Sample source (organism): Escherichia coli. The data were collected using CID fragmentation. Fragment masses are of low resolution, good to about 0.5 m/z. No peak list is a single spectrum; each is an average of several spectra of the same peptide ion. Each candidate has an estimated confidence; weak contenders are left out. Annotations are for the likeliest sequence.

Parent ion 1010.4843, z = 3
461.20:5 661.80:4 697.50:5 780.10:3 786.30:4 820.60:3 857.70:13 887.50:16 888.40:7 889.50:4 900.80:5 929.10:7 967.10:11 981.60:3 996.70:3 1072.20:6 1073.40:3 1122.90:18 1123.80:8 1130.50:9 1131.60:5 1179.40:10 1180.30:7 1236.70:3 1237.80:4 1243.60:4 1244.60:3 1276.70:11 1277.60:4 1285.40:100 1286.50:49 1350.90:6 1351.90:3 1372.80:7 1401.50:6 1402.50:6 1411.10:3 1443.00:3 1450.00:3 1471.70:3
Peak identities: 887.50: y8, 1130.50: y10 +NE, 1243.60: y11 +I, 1372.80: y12 +E, 1471.70: y13 +V, 1122.90: y20^2, 1179.40: y21^2 +L, 1285.40: y23^2 +PD, 1350.90: y24^2 +M, 1450.00: y26^2 +PT, 967.10: y26^3, 461.20: b4, 786.30: b7 +PDL, 1072.20: b19^2, 697.50: b13-18^2, 888.40: y8+i, 1131.60: y10+i, 1244.60: y11+i
Match: MPTMPDLPQLESAFVEINEPQSAYGHK
Conf.: 90%
Chemical formula: C134H205N33O43S2
Explained intensity: 58%
Bond coverage: 10 of 26
Taxon: Escherichia coli
Order taken from the database: P2-T3, P5-D6, P8-F14, N18-E19, P20-K27